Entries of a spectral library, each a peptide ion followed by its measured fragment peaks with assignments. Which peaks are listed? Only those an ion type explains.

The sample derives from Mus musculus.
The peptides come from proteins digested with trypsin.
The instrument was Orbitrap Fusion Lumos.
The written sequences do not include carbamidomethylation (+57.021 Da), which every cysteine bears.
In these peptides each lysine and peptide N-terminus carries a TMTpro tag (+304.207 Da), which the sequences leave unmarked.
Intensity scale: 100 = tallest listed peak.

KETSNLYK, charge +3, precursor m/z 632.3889
102.054	13	Imm-E
136.076	16	Imm-Y
305.216	73	cleaved tag
434.290	28	y1-NH3
451.322	100	y1
584.844	72	b5 2+
614.385	58	y2
722.923	17	b7 2+
727.471	26	y3
841.502	16	y4
928.539	22	y5
1029.608	18	y6
1158.625	16	y7
How sure: secure, 99%

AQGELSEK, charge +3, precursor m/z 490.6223
101.072	8	Imm-Q
102.055	39	Imm-E
187.072	14	int GE
189.089	16	int SE-CO
217.082	8	int SE
281.682	7	y2-H2O 2+
305.216	29	cleaved tag
348.256	9	a1
376.253	57	b1
451.322	78	y1
504.314	32	b2
544.304	10	b3-NH3
561.333	60	b3
580.365	21	y2
662.386	28	a4
667.397	45	y3
690.375	100	b4
803.454	8	b5
How sure: secure, 99%

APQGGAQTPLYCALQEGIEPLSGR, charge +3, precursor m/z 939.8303
101.072	14	Imm-Q
102.056	14	Imm-E
136.076	33	Imm-Y
158.094	11	y1-NH3
175.119	26	y1
183.150	46	int PL-CO
199.109	10	int TP
211.146	38	int PL
226.119	10	int PQ
230.114	12	int QT
232.075	13	int CA
232.142	15	y2
258.109	16	int QE
302.147	12	y3-NH3
305.216	13	cleaved tag
319.172	21	y3
348.262	12	a1
376.252	93	b1
395.137	12	int YCA
529.311	100	y5
601.363	29	b3
658.361	45	y6
715.411	35	b5
771.449	13	y7
786.444	52	b6
828.459	72	y8
914.510	50	b7
957.505	36	y9
997.552	16	b8-H2O
1015.548	55	b8
1068.538	13	y10-NH3
1069.539	13	y10-NH3 M+1
1085.563	28	y10
1198.662	18	y11
1269.699	16	y12
1429.728	15	y13
How sure: secure, 99%